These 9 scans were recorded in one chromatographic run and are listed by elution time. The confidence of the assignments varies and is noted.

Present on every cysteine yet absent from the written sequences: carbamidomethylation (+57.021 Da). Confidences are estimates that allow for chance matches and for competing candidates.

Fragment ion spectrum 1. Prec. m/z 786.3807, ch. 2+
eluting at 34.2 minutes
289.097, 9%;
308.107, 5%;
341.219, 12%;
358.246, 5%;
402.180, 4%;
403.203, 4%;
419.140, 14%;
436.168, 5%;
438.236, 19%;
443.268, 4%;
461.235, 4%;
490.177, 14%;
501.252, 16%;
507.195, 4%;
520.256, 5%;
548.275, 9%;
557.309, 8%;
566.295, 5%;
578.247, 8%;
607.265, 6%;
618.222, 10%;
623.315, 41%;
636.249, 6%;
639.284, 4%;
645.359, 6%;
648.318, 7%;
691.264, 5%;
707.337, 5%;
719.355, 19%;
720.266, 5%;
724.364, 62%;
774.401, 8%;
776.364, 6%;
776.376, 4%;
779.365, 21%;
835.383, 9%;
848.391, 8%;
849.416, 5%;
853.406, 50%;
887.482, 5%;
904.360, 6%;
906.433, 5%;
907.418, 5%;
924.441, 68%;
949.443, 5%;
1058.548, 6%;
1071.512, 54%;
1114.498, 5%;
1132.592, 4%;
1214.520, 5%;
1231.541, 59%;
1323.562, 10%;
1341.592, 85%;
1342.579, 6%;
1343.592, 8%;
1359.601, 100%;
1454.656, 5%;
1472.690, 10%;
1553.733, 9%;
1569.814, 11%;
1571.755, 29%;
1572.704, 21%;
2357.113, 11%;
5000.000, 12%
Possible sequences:
* VIQCFAETGQYQK (99%)
Mods: only the fixed ones
Precursor error: +1.2 ppm
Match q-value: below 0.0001
Peak labels:
289.097, 9% (int(QC));
308.107, 5% (int(CF));
341.219, 12% (b3);
358.246, 5% (?);
402.180, 4% (int(IQC));
403.203, 4% (?);
419.140, 14% (?);
436.168, 5% (int(QCF));
438.236, 19% (y3);
443.268, 4% (?);
461.235, 4% (?);
490.177, 14% (?);
501.252, 16% (b4);
507.195, 4% (?);
520.256, 5% (?);
548.275, 9% (?);
557.309, 8% (?);
566.295, 5% (y4);
578.247, 8% (?);
607.265, 6% (y10-H2O^2);
618.222, 10% (?);
623.315, 41% (y5);
636.249, 6% (?);
639.284, 4% (?);
645.359, 6% (?);
648.318, 7% (b5);
691.264, 5% (?);
707.337, 5% (y6-NH3);
719.355, 19% (b6);
720.266, 5% (?);
724.364, 62% (y6);
774.401, 8% (?);
776.364, 6% (?);
776.376, 4% (?);
779.365, 21% (?);
835.383, 9% (?);
848.391, 8% (b7);
849.416, 5% (?);
853.406, 50% (y7);
887.482, 5% (?);
904.360, 6% (?);
906.433, 5% (y8-H2O);
907.418, 5% (y8-NH3);
924.441, 68% (y8);
949.443, 5% (b8);
1058.548, 6% (?);
1071.512, 54% (y9);
1114.498, 5% (?);
1132.592, 4% (?);
1214.520, 5% (y10-NH3);
1231.541, 59% (y10);
1323.562, 10% (?);
1341.592, 85% (y11-H2O);
1342.579, 6% (y11-NH3);
1343.592, 8% (y11-NH3 M+1);
1359.601, 100% (y11);
1454.656, 5% (?);
1472.690, 10% (y12);
1553.733, 9% (?);
1569.814, 11% (?);
1571.755, 29% (prec);
1572.704, 21% (?);
2357.113, 11% (?);
5000.000, 12% (?)

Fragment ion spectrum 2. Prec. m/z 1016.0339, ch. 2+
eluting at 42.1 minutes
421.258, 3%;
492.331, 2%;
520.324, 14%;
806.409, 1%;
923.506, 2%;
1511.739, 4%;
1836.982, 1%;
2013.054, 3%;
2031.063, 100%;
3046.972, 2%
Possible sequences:
* HGLLVPSSTTDQELQHIR (60%)
* something unlisted (40%)
Peak labels:
421.258, 3% (b4);
492.331, 2% (a5);
520.324, 14% (b5);
806.409, 1% (?);
923.506, 2% (y7);
1511.739, 4% (y13);
1836.982, 1% (y16);
2013.054, 3% (?);
2031.063, 100% (prec);
3046.972, 2% (?)

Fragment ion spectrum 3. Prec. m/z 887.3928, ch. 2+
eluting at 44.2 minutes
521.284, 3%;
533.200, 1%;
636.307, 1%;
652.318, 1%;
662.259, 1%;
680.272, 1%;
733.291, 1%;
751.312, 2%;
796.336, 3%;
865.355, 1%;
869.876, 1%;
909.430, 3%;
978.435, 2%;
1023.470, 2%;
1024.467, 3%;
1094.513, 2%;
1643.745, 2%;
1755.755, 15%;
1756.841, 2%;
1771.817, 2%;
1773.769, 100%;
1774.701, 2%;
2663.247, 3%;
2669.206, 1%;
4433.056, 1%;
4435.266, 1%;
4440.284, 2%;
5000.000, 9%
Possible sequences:
* EKDCFANICDAQFR (90%)
Mods: only the fixed ones
Precursor error: +5.6 ppm
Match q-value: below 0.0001
Peak labels:
521.284, 3% (y4);
533.200, 1% (b4);
636.307, 1% (y5);
652.318, 1% (?);
662.259, 1% (b5-H2O);
680.272, 1% (b5);
733.291, 1% (b6-H2O);
751.312, 2% (b6);
796.336, 3% (y6);
865.355, 1% (b7);
869.876, 1% (?);
909.430, 3% (y7);
978.435, 2% (b8);
1023.470, 2% (y8);
1024.467, 3% (?);
1094.513, 2% (y9);
1643.745, 2% (?);
1755.755, 15% (?);
1756.841, 2% (?);
1771.817, 2% (?);
1773.769, 100% (prec);
1774.701, 2% (?);
2663.247, 3% (?);
2669.206, 1% (?);
4433.056, 1% (?);
4435.266, 1% (?);
4440.284, 2% (?);
5000.000, 9% (?)

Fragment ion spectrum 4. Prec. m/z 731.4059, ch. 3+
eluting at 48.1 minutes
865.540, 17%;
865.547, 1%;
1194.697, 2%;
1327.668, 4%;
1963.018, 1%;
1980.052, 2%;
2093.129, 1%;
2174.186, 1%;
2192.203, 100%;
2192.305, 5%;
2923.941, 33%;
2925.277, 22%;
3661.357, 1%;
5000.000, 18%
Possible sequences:
* VLMATNRPDTLDPALVRPGR (60%)
* something unlisted (40%)
Peak labels:
865.540, 17% (y8);
865.547, 1% (?);
1194.697, 2% (y11);
1327.668, 4% (b12);
1963.018, 1% (y18-NH3);
1980.052, 2% (y18);
2093.129, 1% (y19);
2174.186, 1% (?);
2192.203, 100% (prec);
2192.305, 5% (?);
2923.941, 33% (?);
2925.277, 22% (?);
3661.357, 1% (?);
5000.000, 18% (?)

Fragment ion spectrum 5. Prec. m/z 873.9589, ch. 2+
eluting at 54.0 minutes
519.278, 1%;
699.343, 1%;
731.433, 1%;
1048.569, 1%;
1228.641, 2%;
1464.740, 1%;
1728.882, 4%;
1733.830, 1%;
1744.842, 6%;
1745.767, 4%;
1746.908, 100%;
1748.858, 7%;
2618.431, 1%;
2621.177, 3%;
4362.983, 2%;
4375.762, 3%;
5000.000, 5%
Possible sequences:
* RANEIDSMVLVGDVTK (60%)
* something unlisted (40%)
Peak labels:
519.278, 1% (y5);
699.343, 1% (b6);
731.433, 1% (y7);
1048.569, 1% (y10);
1228.641, 2% (b11);
1464.740, 1% (?);
1728.882, 4% (?);
1733.830, 1% (?);
1744.842, 6% (?);
1745.767, 4% (?);
1746.908, 100% (prec);
1748.858, 7% (?);
2618.431, 1% (?);
2621.177, 3% (?);
4362.983, 2% (?);
4375.762, 3% (?);
5000.000, 5% (?)

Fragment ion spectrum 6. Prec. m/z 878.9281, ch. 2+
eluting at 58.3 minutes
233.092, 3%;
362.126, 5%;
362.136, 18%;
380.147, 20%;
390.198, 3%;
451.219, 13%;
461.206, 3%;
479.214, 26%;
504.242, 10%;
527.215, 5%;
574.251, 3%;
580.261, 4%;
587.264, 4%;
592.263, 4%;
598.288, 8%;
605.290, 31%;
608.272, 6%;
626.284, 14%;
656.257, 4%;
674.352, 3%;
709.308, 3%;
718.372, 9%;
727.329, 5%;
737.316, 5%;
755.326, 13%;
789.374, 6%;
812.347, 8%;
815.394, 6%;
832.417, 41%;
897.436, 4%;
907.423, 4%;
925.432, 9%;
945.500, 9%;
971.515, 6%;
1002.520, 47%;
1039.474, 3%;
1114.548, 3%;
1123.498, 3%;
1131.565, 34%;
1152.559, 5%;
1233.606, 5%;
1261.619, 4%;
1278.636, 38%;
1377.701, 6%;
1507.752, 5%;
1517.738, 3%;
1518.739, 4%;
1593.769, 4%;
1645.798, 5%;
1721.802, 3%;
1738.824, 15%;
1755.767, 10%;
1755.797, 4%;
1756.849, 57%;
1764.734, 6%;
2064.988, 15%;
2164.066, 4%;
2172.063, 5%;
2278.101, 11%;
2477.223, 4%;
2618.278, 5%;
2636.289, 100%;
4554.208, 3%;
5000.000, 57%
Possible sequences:
* YSEVFEGINITNNEK (99%)
Mods: none
Precursor error: +5.7 ppm
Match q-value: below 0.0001
Peak labels:
233.092, 3% (b2-H2O);
362.126, 5% (?);
362.136, 18% (b3-H2O);
380.147, 20% (b3);
390.198, 3% (y3);
451.219, 13% (a4);
461.206, 3% (b4-H2O);
479.214, 26% (b4);
504.242, 10% (y4);
527.215, 5% (?);
574.251, 3% (?);
580.261, 4% (?);
587.264, 4% (?);
592.263, 4% (?);
598.288, 8% (a5);
605.290, 31% (y5);
608.272, 6% (b5-H2O);
626.284, 14% (b5);
656.257, 4% (?);
674.352, 3% (?);
709.308, 3% (?);
718.372, 9% (y6);
727.329, 5% (a6);
737.316, 5% (b6-H2O);
755.326, 13% (b6);
789.374, 6% (?);
812.347, 8% (b7);
815.394, 6% (y7-NH3);
832.417, 41% (y7);
897.436, 4% (a8);
907.423, 4% (b8-H2O);
925.432, 9% (b8);
945.500, 9% (y8);
971.515, 6% (?);
1002.520, 47% (y9);
1039.474, 3% (b9);
1114.548, 3% (y10-NH3);
1123.498, 3% (?);
1131.565, 34% (y10);
1152.559, 5% (b10);
1233.606, 5% (?);
1261.619, 4% (?);
1278.636, 38% (y11);
1377.701, 6% (y12);
1507.752, 5% (?);
1517.738, 3% (?);
1518.739, 4% (?);
1593.769, 4% (y14);
1645.798, 5% (?);
1721.802, 3% (?);
1738.824, 15% (?);
1755.767, 10% (?);
1755.797, 4% (?);
1756.849, 57% (prec);
1764.734, 6% (?);
2064.988, 15% (?);
2164.066, 4% (?);
2172.063, 5% (?);
2278.101, 11% (?);
2477.223, 4% (?);
2618.278, 5% (?);
2636.289, 100% (?);
4554.208, 3% (?);
5000.000, 57% (?)

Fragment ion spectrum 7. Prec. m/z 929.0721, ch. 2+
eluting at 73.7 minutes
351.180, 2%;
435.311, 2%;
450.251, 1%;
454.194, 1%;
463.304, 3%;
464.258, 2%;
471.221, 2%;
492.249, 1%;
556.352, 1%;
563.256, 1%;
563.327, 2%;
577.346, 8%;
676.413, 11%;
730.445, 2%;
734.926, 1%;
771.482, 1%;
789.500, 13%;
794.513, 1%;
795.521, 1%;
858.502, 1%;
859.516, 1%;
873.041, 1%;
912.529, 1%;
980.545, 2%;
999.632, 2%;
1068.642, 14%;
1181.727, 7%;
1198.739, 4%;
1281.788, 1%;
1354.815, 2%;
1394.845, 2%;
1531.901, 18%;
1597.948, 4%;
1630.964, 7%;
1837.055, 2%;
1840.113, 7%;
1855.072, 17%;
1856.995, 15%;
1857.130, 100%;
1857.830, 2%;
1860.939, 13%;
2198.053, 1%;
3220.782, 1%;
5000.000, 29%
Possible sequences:
* LIVHNVLPIQAATNILK (99%)
Mods: none
Precursor error: +2.6 ppm
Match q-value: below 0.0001
Peak labels:
351.180, 2% (int(VHN));
435.311, 2% (a4);
450.251, 1% (?);
454.194, 1% (?);
463.304, 3% (b4);
464.258, 2% (?);
471.221, 2% (?);
492.249, 1% (?);
556.352, 1% (?);
563.256, 1% (?);
563.327, 2% (?);
577.346, 8% (b5);
676.413, 11% (b6);
730.445, 2% (y7);
734.926, 1% (?);
771.482, 1% (b7-H2O);
789.500, 13% (b7);
794.513, 1% (?);
795.521, 1% (?);
858.502, 1% (y8);
859.516, 1% (?);
873.041, 1% (?);
912.529, 1% (?);
980.545, 2% (?);
999.632, 2% (b9);
1068.642, 14% (y10);
1181.727, 7% (y11);
1198.739, 4% (b11);
1281.788, 1% (?);
1354.815, 2% (?);
1394.845, 2% (y13);
1531.901, 18% (y14);
1597.948, 4% (b15);
1630.964, 7% (y15);
1837.055, 2% (?);
1840.113, 7% (?);
1855.072, 17% (?);
1856.995, 15% (?);
1857.130, 100% (prec);
1857.830, 2% (?);
1860.939, 13% (?);
2198.053, 1% (?);
3220.782, 1% (?);
5000.000, 29% (?)

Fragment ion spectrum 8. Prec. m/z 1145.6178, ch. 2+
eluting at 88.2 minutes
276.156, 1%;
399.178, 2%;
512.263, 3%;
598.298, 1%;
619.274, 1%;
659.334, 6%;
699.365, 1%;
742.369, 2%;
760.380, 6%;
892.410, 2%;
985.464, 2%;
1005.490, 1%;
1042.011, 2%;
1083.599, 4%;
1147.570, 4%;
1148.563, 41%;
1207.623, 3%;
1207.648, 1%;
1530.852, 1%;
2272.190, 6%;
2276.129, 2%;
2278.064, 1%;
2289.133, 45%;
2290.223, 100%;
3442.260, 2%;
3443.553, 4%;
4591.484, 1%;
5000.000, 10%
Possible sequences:
* NHFLFTPLLPSTTVGTLEFR (90%)
Mods: none
Precursor error: +2.3 ppm
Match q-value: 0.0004
Peak labels:
276.156, 1% (?);
399.178, 2% (b3);
512.263, 3% (b4);
598.298, 1% (?);
619.274, 1% (?);
659.334, 6% (b5);
699.365, 1% (?);
742.369, 2% (b6-H2O);
760.380, 6% (b6);
892.410, 2% (?);
985.464, 2% (?);
1005.490, 1% (?);
1042.011, 2% (?);
1083.599, 4% (b9);
1147.570, 4% (?);
1148.563, 41% (?);
1207.623, 3% (y11);
1207.648, 1% (?);
1530.852, 1% (y14);
2272.190, 6% (?);
2276.129, 2% (?);
2278.064, 1% (?);
2289.133, 45% (?);
2290.223, 100% (prec);
3442.260, 2% (?);
3443.553, 4% (?);
4591.484, 1% (?);
5000.000, 10% (?)

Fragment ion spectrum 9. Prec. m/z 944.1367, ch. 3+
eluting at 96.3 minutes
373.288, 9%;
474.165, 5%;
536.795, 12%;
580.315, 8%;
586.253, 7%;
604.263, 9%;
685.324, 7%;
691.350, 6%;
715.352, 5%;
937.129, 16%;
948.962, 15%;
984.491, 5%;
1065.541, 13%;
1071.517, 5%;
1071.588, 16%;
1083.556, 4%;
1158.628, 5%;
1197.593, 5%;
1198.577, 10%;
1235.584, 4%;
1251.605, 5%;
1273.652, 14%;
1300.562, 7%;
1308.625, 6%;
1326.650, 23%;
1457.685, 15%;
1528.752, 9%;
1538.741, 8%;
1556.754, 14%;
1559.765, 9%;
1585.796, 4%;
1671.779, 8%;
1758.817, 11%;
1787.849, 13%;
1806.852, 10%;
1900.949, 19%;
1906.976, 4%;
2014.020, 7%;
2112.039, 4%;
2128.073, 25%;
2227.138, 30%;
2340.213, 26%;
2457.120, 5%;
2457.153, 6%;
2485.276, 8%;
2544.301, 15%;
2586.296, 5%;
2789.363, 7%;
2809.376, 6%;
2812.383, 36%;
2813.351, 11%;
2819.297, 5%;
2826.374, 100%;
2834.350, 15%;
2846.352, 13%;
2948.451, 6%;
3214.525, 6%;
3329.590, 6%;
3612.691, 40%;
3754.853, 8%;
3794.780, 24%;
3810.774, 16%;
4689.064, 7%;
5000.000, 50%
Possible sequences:
* DGNGFLVNLIDSPGHVDFSSEVTAALR (90%)
Mods: none
Precursor error: -1.8 ppm
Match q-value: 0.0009
Peak labels:
373.288, 9% (?);
474.165, 5% (b5-NH3);
536.795, 12% (?);
580.315, 8% (?);
586.253, 7% (b6-H2O);
604.263, 9% (?);
685.324, 7% (b7-H2O);
691.350, 6% (?);
715.352, 5% (?);
937.129, 16% (?);
948.962, 15% (?);
984.491, 5% (?);
1065.541, 13% (?);
1071.517, 5% (?);
1071.588, 16% (?);
1083.556, 4% (?);
1158.628, 5% (?);
1197.593, 5% (?);
1198.577, 10% (?);
1235.584, 4% (?);
1251.605, 5% (?);
1273.652, 14% (?);
1300.562, 7% (?);
1308.625, 6% (?);
1326.650, 23% (?);
1457.685, 15% (?);
1528.752, 9% (?);
1538.741, 8% (?);
1556.754, 14% (?);
1559.765, 9% (?);
1585.796, 4% (y15);
1671.779, 8% (?);
1758.817, 11% (?);
1787.849, 13% (y17);
1806.852, 10% (?);
1900.949, 19% (y18);
1906.976, 4% (?);
2014.020, 7% (y19);
2112.039, 4% (?);
2128.073, 25% (y20);
2227.138, 30% (y21);
2340.213, 26% (y22);
2457.120, 5% (?);
2457.153, 6% (?);
2485.276, 8% (?);
2544.301, 15% (y24);
2586.296, 5% (?);
2789.363, 7% (?);
2809.376, 6% (?);
2812.383, 36% (?);
2813.351, 11% (?);
2819.297, 5% (?);
2826.374, 100% (?);
2834.350, 15% (?);
2846.352, 13% (?);
2948.451, 6% (?);
3214.525, 6% (?);
3329.590, 6% (?);
3612.691, 40% (?);
3754.853, 8% (?);
3794.780, 24% (?);
3810.774, 16% (?);
4689.064, 7% (?);
5000.000, 50% (?)
Further peaks fit a co-eluting peptide: NETGGTVLHFAAAGMVDSPNCVDILIK [z=3] - y9 1071.588, b12 1198.577, b15 1457.685, b16 1556.754, b17 1671.779, b18 1758.817, b24 2457.120, y25 2586.296

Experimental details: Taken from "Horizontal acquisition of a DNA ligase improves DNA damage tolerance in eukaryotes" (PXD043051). The sample originates from Adineta vaga. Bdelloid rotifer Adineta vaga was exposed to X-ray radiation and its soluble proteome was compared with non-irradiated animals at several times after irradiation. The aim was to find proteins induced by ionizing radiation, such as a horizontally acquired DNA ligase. Sample details: material: whole animal soluble protein extract. Cleavage enzyme: trypsin. Spectra were acquired on timsTOF Pro.